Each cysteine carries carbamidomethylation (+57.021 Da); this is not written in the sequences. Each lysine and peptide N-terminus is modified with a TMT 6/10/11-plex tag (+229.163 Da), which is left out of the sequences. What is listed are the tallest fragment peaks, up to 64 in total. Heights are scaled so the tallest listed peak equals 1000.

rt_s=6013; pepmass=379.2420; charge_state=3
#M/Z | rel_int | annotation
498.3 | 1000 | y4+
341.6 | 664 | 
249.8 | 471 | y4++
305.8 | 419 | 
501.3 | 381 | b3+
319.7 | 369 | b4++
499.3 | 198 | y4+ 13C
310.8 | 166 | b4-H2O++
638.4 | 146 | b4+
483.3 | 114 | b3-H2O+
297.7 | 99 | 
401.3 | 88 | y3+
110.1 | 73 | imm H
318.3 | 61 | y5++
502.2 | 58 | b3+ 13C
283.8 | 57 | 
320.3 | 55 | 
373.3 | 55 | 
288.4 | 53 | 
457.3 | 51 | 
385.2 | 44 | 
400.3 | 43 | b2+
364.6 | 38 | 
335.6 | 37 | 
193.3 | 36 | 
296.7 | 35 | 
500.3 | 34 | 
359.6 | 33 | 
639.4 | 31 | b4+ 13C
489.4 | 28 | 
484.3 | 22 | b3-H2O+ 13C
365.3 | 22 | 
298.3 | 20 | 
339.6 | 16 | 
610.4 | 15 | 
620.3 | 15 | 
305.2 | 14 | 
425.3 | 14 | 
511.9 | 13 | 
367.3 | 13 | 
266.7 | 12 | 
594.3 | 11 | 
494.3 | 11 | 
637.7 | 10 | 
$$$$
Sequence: GLTHPIRL - high
Modifications: only the fixed ones | Chemical formula: C49[13C]4H91N14[15N]O12 | Precursor error: -3.0 ppm | Bond coverage: 4 of 7 | Measured neutral mass: 1134.704 Da

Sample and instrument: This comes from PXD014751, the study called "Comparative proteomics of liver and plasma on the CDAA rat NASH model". This sample is of Rattus norvegicus origin. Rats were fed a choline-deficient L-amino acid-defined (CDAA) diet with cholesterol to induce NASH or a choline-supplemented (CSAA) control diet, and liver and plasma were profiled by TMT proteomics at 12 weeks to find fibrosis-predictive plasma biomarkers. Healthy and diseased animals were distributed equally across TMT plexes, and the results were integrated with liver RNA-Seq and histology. Sample details: strain: Han Wistar (RjHan:WI); time: 12 weeks on diet; diet: CDAA and CSAA animals mixed in one TMT plex. Digestion was done with trypsin. Acquisition details: instrument Orbitrap Fusion Lumos, fragmentation CID. Fragment m/z values are accurate only to about 0.5.